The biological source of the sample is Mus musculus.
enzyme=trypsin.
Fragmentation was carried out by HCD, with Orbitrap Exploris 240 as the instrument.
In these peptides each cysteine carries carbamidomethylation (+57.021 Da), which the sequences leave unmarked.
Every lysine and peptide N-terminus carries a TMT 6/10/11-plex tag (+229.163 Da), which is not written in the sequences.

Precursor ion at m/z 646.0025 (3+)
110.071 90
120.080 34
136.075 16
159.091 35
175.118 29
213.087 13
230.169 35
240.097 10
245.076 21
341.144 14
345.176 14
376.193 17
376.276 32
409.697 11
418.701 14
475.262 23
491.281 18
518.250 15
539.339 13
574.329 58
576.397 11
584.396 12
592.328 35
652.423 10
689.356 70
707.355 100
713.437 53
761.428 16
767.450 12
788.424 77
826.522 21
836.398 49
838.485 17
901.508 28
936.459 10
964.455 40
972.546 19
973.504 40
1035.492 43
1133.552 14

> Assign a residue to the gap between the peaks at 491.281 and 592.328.
The interval measures 101.047 and matches threonine (T), residue mass 101.048.

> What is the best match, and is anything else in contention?
  GFGTDEQAIVDVVSNR (0.99)

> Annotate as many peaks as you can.
120.08  immonium F
175.12  y1
230.17  cleaved tag
245.08  internal DE
376.19  y3
475.26  y4
491.28  b3
574.33  y5
592.33  b4
689.36  y6
707.36  b5
788.42  y7
836.40  b6
901.51  y8
936.46  a7
964.46  b7
972.55  y9
1035.49  b8

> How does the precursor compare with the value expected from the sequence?
The calculated m/z is 646.0040, so the error is -2.3 ppm.